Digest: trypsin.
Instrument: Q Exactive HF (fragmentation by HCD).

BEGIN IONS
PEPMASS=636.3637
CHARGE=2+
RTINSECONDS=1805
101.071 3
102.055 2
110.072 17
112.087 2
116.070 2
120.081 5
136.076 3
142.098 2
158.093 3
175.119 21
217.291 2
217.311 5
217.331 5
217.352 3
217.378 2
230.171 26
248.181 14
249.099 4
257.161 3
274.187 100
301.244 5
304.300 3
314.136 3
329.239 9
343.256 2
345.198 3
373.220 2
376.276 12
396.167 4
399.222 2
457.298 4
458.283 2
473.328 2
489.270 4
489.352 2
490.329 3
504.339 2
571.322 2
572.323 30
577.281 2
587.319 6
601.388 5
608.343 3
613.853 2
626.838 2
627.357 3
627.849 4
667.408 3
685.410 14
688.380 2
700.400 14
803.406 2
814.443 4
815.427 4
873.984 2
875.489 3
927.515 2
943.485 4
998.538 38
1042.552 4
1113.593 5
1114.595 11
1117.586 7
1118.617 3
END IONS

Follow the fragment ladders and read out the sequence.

Converting the precursor at m/z 636.3637 (2+) to neutral mass gives 1270.713 Da.

y-ion ladder, read starting at the C-terminus, from H2O plus a proton (19.018):
y1 175.119: +156.101 = R
y2 274.187: +99.068 = V
y ion 587.319: +313.132 = a gap (residues unknown)
y ion 700.400: +113.081 = L/I
y ion 815.427: +115.027 = D
y ion 943.485: +128.058 = Q
What is left from the last y ion to MH+: 328.24 = V with the terminal +229.16

b series (read from the N-terminus; start 1.007, a proton):
b1 329.239: +328.232 = V with the terminal +229.16
b2 457.298: +128.059 = Q
b3 572.323: +115.025 = D
b4 685.410: +113.087 = L/I
b ion 998.538: +313.128 = a gap (residues unknown)
From the final b ion to the whole peptide (MH+ minus water): 255.17 = perhaps R + V (order unknown)

What the steps support is [+229.1629]-VQDL[gap 313.128]VR; they leave the rest open. L stands for leucine or isoleucine, which have the same mass.

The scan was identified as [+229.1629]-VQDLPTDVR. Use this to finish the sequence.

- PTD: calculated 313.127, observed 313.128
Peptide mass: 1270.708 Da (calculated).

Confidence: 0.99
Peaks accounted for: 101.071 -> immonium Q, 112.087 -> immonium R-NH3, 158.093 -> y1-NH3, 175.119 -> y1, 230.171 -> whole tag, 257.161 -> y2-NH3, 274.187 -> y2, 301.244 -> a1, 314.136 -> int PTD, 329.239 -> b1, 457.298 -> b2, 572.323 -> b3, 587.319 -> y5, 627.357 -> prec-H2O++, 627.849 -> prec-NH3++, 685.410 -> b4, 700.400 -> y6, 815.427 -> y7, 943.485 -> y8, 998.538 -> b7